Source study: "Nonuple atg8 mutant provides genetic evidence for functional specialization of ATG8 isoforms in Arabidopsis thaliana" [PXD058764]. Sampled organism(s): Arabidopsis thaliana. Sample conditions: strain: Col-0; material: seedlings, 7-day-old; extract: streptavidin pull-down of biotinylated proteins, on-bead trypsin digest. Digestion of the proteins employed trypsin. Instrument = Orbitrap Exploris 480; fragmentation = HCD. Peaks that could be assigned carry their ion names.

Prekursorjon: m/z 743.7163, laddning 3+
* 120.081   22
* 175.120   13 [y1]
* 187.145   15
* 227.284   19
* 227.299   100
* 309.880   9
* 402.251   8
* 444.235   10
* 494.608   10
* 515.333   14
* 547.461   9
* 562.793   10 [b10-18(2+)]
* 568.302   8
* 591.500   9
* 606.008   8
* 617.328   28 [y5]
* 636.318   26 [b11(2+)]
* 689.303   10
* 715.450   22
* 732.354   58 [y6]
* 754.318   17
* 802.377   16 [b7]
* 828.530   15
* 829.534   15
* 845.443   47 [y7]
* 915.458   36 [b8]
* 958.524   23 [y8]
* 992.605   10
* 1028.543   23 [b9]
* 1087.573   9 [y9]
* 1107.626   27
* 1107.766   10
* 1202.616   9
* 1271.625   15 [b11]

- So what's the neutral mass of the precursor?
  Subtract 1.00728 from the m/z and multiply the result by 3: 2228.127 Da.

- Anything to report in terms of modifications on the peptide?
  No, there is none to report.

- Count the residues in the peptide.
  A total of 19 residues.

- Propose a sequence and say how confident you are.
  SSIDRDQLLNELLDEIAER
Probability: 99%

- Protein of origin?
  Protein GET4 (MDC12.19, Q6GKV1), residues 284 to 302; it is shared, with other genes numbering 2.

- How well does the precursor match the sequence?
  -0.6 ppm, based on a calculated m/z of 743.7168.

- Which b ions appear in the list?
  b7, b8, b9 and b11.

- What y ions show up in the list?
  y1, y5, y6, y7, y8 and y9.